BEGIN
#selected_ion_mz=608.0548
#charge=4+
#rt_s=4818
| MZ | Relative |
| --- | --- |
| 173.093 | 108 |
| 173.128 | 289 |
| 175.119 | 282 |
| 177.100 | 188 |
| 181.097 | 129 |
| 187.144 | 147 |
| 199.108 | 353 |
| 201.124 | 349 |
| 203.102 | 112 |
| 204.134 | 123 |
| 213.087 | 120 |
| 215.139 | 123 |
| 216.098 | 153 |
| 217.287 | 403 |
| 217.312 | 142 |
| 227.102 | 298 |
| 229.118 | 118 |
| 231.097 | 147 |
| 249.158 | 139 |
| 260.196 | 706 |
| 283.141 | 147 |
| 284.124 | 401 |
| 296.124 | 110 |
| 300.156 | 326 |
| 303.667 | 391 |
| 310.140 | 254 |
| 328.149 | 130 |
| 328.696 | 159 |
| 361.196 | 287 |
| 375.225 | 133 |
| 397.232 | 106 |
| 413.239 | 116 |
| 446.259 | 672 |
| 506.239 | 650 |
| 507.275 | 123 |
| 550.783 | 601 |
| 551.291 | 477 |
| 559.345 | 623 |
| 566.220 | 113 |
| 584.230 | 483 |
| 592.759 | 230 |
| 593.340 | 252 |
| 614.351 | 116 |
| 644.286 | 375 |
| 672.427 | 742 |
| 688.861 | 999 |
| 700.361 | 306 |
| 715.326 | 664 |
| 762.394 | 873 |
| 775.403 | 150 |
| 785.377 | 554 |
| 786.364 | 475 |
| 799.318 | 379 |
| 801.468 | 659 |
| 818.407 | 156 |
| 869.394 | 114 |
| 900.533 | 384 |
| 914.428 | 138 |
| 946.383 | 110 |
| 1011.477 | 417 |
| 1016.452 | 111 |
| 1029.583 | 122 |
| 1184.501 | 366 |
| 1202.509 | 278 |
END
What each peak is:
m/z 672.427: y6
m/z 260.196: y2
m/z 446.259: y4
m/z 715.326: b6
m/z 801.468: y7
m/z 559.345: y5
m/z 786.364: b7
m/z 284.124: internal-ADP
m/z 900.533: y8
m/z 644.286: b5
m/z 1184.501: b11-H2O
m/z 300.156: internal-LAD
m/z 1202.509: b11
m/z 310.140: internal-PTE-H2O
m/z 592.759: b11-H2O++
m/z 375.225: y3
m/z 328.149: internal-PTE
m/z 1029.583: y9
m/z 413.239: internal-LLAD
m/z 614.351: y11++
m/z 869.394: b8-H2O
m/z 1016.452: b9
Best hit: KQEEEAATEADPTEVELLADIK (prob. 99%)
Modifications: none; Elemental formula: C103H169N25O42; Calculated mass: 2428.1857 Da; Explained intensity: 41%; From protein: Large-conductance mechanosensitive channel (mscL, A0AAX1K4D4); Neutral mass: 2428.190 Da; Residues whose order the peaks leave open: K1-E5, T8-E9, A10-D11, P12-T13, I21-K22

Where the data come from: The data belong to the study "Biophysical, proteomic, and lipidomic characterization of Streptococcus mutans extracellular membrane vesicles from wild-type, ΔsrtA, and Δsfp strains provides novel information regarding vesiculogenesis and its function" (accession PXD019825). Sampled organism(s): Streptococcus mutans serotype C. Experimental condition: material: cytoplasmic membrane; medium: Terleckyj defined medium; genotype: wild type. Proteolytic enzyme: trypsin. Instrument: Q Exactive HF.